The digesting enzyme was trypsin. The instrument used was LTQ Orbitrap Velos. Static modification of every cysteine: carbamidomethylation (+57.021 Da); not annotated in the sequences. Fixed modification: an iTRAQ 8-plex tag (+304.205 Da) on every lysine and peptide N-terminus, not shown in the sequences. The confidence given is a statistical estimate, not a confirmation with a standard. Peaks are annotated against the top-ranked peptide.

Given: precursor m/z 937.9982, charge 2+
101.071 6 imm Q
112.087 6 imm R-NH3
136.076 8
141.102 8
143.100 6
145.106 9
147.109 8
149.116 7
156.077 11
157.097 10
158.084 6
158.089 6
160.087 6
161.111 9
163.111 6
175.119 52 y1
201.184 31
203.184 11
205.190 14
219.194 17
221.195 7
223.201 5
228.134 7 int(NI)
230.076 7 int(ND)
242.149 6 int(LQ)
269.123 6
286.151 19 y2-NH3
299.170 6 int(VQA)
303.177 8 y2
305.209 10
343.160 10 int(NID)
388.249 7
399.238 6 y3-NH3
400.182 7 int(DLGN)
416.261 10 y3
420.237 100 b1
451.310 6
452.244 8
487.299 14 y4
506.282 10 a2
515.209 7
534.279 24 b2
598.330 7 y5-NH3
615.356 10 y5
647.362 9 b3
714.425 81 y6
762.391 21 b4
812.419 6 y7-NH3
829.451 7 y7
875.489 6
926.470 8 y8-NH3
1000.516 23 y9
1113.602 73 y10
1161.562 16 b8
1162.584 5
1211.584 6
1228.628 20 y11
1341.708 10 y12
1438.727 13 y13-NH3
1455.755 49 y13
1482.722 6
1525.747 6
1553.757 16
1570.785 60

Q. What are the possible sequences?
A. N(deam)NIDLGNDVQALQR
Assignment confidence: 99%